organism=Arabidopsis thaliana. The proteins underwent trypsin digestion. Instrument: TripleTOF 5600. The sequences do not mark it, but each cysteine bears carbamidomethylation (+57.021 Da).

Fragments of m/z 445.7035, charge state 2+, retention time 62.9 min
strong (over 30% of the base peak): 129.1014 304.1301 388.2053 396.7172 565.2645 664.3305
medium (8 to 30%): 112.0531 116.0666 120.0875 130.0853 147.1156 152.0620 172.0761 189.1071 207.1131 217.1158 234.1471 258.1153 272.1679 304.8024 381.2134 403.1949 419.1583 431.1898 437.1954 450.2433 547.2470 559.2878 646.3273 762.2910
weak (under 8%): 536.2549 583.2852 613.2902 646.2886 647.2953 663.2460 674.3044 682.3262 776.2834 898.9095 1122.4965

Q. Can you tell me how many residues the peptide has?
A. Peptide length = 7 residues.

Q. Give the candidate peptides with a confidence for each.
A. KVDS(ph)FSK - firm

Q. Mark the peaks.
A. y1-H2O (129.10) | y1-NH3 (130.09) | y1 (147.12) | y2-NH3 (217.12) | y2 (234.15) | y3 (381.21) | parent-H3PO4^2 (396.72) | parent-NH3^2 (437.20) | y4-H3PO4 (450.24) | b5-H3PO4 (559.29) | y5-H3PO4 (565.26) | b6-H3PO4 (646.33) | y5 (663.25) | y6-H3PO4 (664.33)

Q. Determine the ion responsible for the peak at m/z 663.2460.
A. m/z 663.2460 is y5: the last 5 residues (DSFSK), charge 1+.